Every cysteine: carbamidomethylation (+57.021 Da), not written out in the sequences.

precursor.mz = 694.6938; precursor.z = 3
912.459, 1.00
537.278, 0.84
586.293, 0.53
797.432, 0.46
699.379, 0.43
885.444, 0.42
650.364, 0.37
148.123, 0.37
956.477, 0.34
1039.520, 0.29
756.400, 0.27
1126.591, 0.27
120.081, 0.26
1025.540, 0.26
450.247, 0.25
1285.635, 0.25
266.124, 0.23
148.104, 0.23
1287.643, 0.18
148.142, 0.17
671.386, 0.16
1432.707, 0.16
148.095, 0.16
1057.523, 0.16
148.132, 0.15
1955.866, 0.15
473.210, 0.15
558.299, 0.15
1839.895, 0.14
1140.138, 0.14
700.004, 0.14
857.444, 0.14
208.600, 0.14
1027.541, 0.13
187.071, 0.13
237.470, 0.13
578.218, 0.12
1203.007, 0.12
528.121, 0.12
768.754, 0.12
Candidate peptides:
1) SRDGGIIGEATLDFISQFR (prob. 99%)
Modifications: none; Precursor error: +2.6 ppm; Share of listed intensity explained: 73%; Cleavages seen: 13 of 18; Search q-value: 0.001; From protein: Glycerol-3-phosphate regulon repressor (glpR, P0ACL0); Position in protein: 146-164; Protein's organism: Escherichia coli; Neutral mass: 2081.060 Da
Fragment matches:
912.459, 1.00 "y7"
537.278, 0.84 "y4"
586.293, 0.53 "b6"
797.432, 0.46 "y6"
699.379, 0.43 "b7"
885.444, 0.42 "b9"
650.364, 0.37 "y5"
148.123, 0.37 "unassigned"
956.477, 0.34 "b10"
1039.520, 0.29 "b11-H2O"
756.400, 0.27 "b8"
1126.591, 0.27 "y9"
120.081, 0.26 "F immonium"
1025.540, 0.26 "y8"
450.247, 0.25 "y3"
1285.635, 0.25 "b13"
266.124, 0.23 "unassigned"
148.104, 0.23 "unassigned"
1287.643, 0.18 "unassigned"
148.142, 0.17 "unassigned"
671.386, 0.16 "a7"
1432.707, 0.16 "b14"
148.095, 0.16 "unassigned"
1057.523, 0.16 "b11"
148.132, 0.15 "unassigned"
1955.866, 0.15 "unassigned"
473.210, 0.15 "b5"
558.299, 0.15 "a6"
1839.895, 0.14 "unassigned"
1140.138, 0.14 "unassigned"
700.004, 0.14 "unassigned"
857.444, 0.14 "a9"
208.600, 0.14 "b4 2+"
1027.541, 0.13 "unassigned"
187.071, 0.13 "internal-GE"
237.470, 0.13 "unassigned"
578.218, 0.12 "unassigned"
1203.007, 0.12 "unassigned"
528.121, 0.12 "unassigned"
768.754, 0.12 "unassigned"

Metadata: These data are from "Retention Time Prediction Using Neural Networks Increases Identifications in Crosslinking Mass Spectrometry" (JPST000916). Derived from Escherichia coli. Proteins were cut into peptides with trypsin. Measured on Q Exactive.